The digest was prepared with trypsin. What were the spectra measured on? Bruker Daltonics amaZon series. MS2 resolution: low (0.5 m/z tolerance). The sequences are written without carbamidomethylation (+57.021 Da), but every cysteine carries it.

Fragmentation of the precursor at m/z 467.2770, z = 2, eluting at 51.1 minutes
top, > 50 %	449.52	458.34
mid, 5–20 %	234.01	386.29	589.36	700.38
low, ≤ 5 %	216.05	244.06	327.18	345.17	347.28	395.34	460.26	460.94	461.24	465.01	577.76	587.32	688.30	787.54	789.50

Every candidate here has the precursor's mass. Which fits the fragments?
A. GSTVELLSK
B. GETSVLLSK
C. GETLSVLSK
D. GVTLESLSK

Option A.

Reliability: 99%
Annotated peaks:
234.01,y2
327.18,b4-H2O
345.17,b4
347.28,y3
386.29,y7-H2O^2+
395.34,y7^2+
458.34,precursor-H2O^2+
460.26,y4
587.32,b6
589.36,y5
700.38,b7